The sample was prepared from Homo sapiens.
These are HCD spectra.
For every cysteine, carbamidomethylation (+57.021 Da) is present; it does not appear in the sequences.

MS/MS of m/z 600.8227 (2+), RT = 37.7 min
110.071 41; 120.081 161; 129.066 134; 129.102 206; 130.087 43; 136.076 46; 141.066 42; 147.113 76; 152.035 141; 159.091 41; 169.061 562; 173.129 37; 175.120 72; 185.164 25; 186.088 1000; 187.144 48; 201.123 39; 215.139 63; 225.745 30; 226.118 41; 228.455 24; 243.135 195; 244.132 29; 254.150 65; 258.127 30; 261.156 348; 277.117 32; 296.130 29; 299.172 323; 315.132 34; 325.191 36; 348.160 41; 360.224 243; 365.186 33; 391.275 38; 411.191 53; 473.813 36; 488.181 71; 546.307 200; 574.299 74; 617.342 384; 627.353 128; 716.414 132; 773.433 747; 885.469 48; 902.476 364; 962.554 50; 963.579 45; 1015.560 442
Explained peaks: 129.102 y1-H2O; 130.087 y1-NH3; 147.113 y1; 159.091 immonium W; 169.061 b2-NH3; 186.088 b2; 215.139 int(LE-CO); 243.135 int(LE); 244.132 y2-NH3; 258.127 int(AW); 261.156 y2; 299.172 b3; 360.224 y3; 411.191 b4-NH3; 546.307 y4; 617.342 y5; 716.414 y6; 773.433 y7; 902.476 y8; 1015.560 y9
Candidate: GQLEGVAWVNK
Reliability: secure
Mods: none
Molecular formula: C54H85N15O16
Precursor mass error: +0.8 ppm
Share of listed intensity explained: 77%
Bond coverage: 9 of 10
Protein: Interferon regulatory factor 3 (IRF3, Q14653)
Position in protein: 19-29
Neutral mass: 1199.631 Da
Residues the ladder does not order: G1-Q2